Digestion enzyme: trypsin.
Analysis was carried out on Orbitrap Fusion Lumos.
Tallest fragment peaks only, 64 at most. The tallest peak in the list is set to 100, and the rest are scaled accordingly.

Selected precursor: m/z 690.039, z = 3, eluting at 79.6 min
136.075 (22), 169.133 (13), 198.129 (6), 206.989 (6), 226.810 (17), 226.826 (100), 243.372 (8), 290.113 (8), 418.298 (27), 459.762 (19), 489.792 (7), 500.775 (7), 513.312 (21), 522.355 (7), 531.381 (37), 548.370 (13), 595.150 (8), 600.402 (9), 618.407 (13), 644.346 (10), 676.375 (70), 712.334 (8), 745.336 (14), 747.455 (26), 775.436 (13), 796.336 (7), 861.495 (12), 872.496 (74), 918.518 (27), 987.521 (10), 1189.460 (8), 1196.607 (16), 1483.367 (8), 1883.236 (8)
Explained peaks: [(513.312, "y5"), (676.375, "y6"), (775.436, "y7"), (872.496, "y8"), (987.521, "y9"), (418.298, "b1"), (531.381, "b2"), (618.407, "b3"), (747.455, "b4"), (861.495, "b5"), (918.518, "b6"), (1196.607, "b8"), (600.402, "b3-H2O"), (644.346, "internal-PVYGAR"), (136.075, "Y immonium")]
Matches:
- [+304.2071]-LLSENGYDPVYGARPL 99%
Modified residues: a TMTpro tag on the N-terminus | Monoisotopic mass: 2067.0961 Da | Cleavages seen: 11 of 15 | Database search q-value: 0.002 | Order not fixed by the main ion series: G12-L16